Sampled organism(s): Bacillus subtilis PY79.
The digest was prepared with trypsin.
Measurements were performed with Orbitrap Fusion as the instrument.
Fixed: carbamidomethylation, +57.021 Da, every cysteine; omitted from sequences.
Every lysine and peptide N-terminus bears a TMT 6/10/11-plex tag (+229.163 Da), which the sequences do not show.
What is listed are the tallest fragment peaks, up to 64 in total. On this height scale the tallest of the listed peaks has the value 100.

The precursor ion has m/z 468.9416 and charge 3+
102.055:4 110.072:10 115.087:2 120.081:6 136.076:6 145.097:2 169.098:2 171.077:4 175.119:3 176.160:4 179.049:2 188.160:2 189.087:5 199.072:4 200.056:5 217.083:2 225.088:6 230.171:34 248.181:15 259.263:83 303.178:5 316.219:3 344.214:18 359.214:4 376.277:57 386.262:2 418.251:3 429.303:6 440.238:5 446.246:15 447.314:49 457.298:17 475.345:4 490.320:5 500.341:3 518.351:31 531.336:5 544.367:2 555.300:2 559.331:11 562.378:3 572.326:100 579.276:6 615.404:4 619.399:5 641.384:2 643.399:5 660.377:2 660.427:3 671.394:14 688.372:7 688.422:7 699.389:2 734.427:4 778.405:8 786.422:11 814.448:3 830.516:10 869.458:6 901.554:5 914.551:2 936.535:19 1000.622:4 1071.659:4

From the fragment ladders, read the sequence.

In neutral form, the 3+ precursor at m/z 468.9416 has a mass of 1403.803 Da.

y ions: C-terminus first, starting mass water plus a proton (19.018):
y1 376.277: +357.259 = K(+229.16)
y2 447.314: +71.037 = A
y3 518.351: +71.037 = A
y4 619.399: +101.048 = T
y5 734.427: +115.028 = maybe D
From the final y ion to the whole peptide (MH+): 670.38 = a stretch that the mass alone does not identify

b ladder, starting at 1.007 for a proton, read from the N-terminus:
b1 344.214: +343.207 = N with the terminal +229.16
b2 457.298: +113.084 = L/I
b3 572.326: +115.028 = D
b4 671.394: +99.068 = V
b5 786.422: +115.028 = maybe D

Partial sequence: NLDV<gap 115.028>TAAK. Leu and Ile weigh the same, so both are written L.

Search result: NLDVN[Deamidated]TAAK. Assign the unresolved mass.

115.028: N[Deamidated], 115.027 by calculation
Its calculated mass is 1403.803 Da, and the precursor gives 1403.803.

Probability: 99%
Matched peaks: internal N[Deamidated]T-CO at 189.087; internal N[Deamidated]T-H2O at 199.072; internal N[Deamidated]T at 217.083; intact tag at 230.171; a1 at 316.219; b1 at 344.214; y1 at 376.277; a2 at 429.303; y2 at 447.314; b2 at 457.298; y3-H2O at 500.341; y3 at 518.351; b3-NH3 at 555.300; b3 at 572.326; y4 at 619.399; a4 at 643.399; b4 at 671.394; y5 at 734.427; b5 at 786.422; b6-H2O at 869.458